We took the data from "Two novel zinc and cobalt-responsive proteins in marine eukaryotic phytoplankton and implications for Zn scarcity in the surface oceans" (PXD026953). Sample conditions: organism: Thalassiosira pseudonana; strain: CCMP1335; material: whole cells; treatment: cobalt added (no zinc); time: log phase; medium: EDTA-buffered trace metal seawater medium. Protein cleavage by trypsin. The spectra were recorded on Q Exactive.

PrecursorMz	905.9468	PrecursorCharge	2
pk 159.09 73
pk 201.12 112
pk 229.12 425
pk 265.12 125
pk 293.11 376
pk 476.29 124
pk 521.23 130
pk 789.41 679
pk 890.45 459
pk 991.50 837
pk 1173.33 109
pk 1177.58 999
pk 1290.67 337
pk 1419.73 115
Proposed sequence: VEYELWTTPTDTISR
Assignment confidence: 99%
PTMs: none
Chemical formula: C81H123N19O28
Explained intensity: 95%
Bonds covered: 7 of 14
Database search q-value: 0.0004
Fragment assignments:
| m/z | ion |
|---|---|
| 476.29 | y4 |
| 789.41 | y7 |
| 890.45 | y8 |
| 991.50 | y9 |
| 1177.58 | y10 |
| 1290.67 | y11 |
| 229.12 | b2 |
| 521.23 | b4 |
| 201.12 | a2 |
| 265.12 | internal EY-28 |
| 293.11 | internal EY |
| 159.09 | W immonium |